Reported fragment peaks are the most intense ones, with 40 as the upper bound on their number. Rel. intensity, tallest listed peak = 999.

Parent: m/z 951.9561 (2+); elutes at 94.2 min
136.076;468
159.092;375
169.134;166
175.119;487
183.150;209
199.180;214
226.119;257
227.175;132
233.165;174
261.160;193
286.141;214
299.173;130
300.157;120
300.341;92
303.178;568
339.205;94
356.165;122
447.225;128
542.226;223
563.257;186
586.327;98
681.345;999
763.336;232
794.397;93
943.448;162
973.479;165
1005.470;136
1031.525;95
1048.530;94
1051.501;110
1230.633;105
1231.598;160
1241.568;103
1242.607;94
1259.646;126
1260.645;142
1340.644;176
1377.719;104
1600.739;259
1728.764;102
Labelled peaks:
m/z 175.119: y1+
m/z 300.157: internal LAD
m/z 303.178: y2+
m/z 356.165: b3+
m/z 542.226: b5+
m/z 563.257: y4+
m/z 681.345: y11++
m/z 763.336: y6+
m/z 943.448: parent-NH3++
m/z 1005.470: y8+
m/z 1231.598: y10-NH3+
m/z 1340.644: b12+
m/z 1600.739: b14+
m/z 1728.764: b15+
Proposed peptide: [-17.0265]-QMLADISRLEAEMEQR
Match probability: 90%
Mods: cyclisation to pyroglutamate on the N-terminus; Theoretical neutral mass: 1901.8975 Da; Share of listed intensity explained: 49%; Bond coverage: 7 of 15; Taxon: Mus musculus

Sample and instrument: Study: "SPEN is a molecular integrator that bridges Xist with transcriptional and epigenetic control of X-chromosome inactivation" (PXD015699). Sample species: Mus musculus. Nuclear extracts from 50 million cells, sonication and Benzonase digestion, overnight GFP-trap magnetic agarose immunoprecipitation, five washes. Conditions of this sample: material: nuclear extract; extract: GFP-trap immunoprecipitate. Proteolysis was carried out with trypsin. Instrument: Q Exactive HF-X (fragmentation by HCD).